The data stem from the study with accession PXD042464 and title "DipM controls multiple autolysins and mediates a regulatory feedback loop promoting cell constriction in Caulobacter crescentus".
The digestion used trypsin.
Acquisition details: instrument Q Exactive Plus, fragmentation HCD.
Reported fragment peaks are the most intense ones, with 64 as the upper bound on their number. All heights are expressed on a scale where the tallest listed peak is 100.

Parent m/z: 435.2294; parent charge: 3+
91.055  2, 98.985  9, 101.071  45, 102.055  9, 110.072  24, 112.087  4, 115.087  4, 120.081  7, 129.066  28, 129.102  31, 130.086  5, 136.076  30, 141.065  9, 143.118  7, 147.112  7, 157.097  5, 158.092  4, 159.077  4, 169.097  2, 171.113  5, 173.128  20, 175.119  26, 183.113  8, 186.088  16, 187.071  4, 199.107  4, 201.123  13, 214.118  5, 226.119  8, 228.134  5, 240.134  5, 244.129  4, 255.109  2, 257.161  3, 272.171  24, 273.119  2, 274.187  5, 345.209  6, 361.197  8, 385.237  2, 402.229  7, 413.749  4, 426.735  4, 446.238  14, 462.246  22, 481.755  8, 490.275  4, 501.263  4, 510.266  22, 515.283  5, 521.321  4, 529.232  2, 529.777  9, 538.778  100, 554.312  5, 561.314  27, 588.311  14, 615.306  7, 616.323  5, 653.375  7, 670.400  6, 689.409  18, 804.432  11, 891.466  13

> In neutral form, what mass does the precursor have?
With 1.00728 as the proton mass, (m/z − 1.00728) × 3 = 1302.666 Da.

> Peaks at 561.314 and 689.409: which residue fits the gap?
The difference is 128.095, which corresponds to lysine (K), residue mass 128.095.

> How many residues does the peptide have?
It contains 13 residues.

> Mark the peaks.
y1: 175.119
y2: 361.197
y3: 462.246
y4: 561.314
y5: 689.409
y5^2: 345.209
y6: 804.432
y7: 891.466
y7^2: 446.238
y8^2: 481.755
y9^2: 510.266
y10^2: 538.778
y11^2: 588.311
b2: 129.066
b3: 228.134
y1-NH3: 158.092
y9-H2O^2: 501.263
y10-H2O^2: 529.777
a2: 101.071
internal VG-CO: 129.102
internal AS-H2O: 141.065
internal AV-CO: 143.118
internal VG: 157.097
internal AS: 159.077
internal AV: 171.113
internal VT-CO: 173.128
internal VT-H2O: 183.113
internal GGA: 186.088
internal VT: 201.123
internal VGG: 214.118
internal DK: 244.129
internal GGAS: 273.119
R-NH3 immonium: 112.087

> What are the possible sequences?
GAVGGASDKVTWR, secure

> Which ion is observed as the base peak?
m/z 538.778 is due to y10^2, that is, the last 10 residues (GGASDKVTWR), charge 2+.

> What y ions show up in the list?
y1, y2, y3, y4, y5, y6, y7, y8, y9, y10 and y11.

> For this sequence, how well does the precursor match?
The calculated m/z equals 435.2300; accordingly, the error equals -1.3 ppm.